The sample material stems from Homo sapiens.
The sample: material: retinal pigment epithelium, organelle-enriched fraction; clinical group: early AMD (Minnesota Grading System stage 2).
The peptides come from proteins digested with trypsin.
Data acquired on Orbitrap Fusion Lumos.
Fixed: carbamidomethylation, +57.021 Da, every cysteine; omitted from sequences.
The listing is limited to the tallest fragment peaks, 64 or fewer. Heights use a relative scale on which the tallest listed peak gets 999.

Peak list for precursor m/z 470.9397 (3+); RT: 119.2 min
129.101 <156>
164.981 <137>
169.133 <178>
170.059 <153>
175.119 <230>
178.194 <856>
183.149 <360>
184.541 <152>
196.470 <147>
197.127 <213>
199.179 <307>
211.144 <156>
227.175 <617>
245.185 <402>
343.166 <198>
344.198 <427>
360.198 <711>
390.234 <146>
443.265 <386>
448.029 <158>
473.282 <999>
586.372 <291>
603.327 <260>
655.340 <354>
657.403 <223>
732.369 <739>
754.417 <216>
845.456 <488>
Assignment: PVFVPDVALIANR (near certain, 99%)
Error: -4.1 ppm
Bond coverage: 9 of 12
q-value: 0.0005
Source protein: Protein O-linked-mannose beta-1,4-N-acetylglucosaminyltransferase 2 (POMGNT2, Q8NAT1)
Location: 146-158
Measured neutral mass: 1409.797 Da
Order taken from the database: P1-V2, P5-D6, A11-N12
Fragment annotation:
ion	m/z
a2	169.133
y1	175.119
b2	197.127
internal LI-CO	199.179
internal LI	227.175
y3-NH3	343.166
b3	344.198
y3	360.198
b4	443.265
y4	473.282
y5	586.372
b6	655.340
y6	657.403
b7	754.417